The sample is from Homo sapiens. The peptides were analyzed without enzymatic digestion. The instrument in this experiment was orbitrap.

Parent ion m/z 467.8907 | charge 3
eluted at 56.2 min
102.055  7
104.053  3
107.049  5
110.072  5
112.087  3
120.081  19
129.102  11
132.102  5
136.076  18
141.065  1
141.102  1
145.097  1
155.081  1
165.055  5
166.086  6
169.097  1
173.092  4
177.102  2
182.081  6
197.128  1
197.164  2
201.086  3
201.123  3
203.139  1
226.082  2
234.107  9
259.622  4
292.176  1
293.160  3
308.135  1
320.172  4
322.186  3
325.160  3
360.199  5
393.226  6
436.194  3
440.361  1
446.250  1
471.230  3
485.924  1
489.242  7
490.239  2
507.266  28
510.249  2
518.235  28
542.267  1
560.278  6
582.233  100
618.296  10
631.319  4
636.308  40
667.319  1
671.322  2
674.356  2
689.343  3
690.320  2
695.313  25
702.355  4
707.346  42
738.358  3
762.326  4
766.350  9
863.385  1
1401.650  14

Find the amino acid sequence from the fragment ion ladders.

At charge 3+, a precursor m/z of 467.8907 gives a neutral mass of 1400.650 Da.

y series, C-terminal end first, starting from the mass of water plus a proton (19.018):
y1 166.086: +147.068 = F
y2 322.186: +156.100 = R
y3 393.226: +71.040 = A
y4 507.266: +114.040 = N
y5 636.308: +129.042 = E
y6 707.346: +71.038 = A
Between the last y ion and the whole peptide (MH+): 694.31 = a gap, left open

b-ion series, N-terminus onward, starting at 1.007 (a proton):
b2 320.172: +319.165 = tentatively R + Y, order unknown
b4 582.233: +262.061 = tentatively D + M(+15.99), or M + M, order unknown
b5 695.313: +113.080 = L/I
b6 766.350: +71.037 = A

Sequence with mass gaps: (319.165 Da)(262.061 Da)LAENARF. L stands for leucine or isoleucine, which have the same mass.

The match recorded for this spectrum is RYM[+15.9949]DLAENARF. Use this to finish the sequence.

319.165: RY, 319.164 by calculation
262.061: M[+15.9949]D, 262.062 by calculation
Total: 1400.651 Da calculated, 1400.650 Da from the precursor.

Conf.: 0.99
Interpreted peaks:
y1 166.086
y2 322.186
y3 393.226
y4 507.266
y5 636.308
y6 707.346
b2 320.172
b3++ 234.107
b4 582.233
b5 695.313
b6 766.350
y4-NH3 490.239
y5-H2O 618.296
y6-NH3 690.320
b4-CH4SO 518.235
b5-CH4SO 631.319
b6-CH4SO 702.355
a2 292.176
a5 667.319
a6 738.358
prec 1401.650
internal AE-CO 173.092
internal AE 201.086
internal ENAR 471.230
immonium E 102.055
immonium M 104.053
immonium R-NH3 112.087
immonium F 120.081
immonium Y 136.076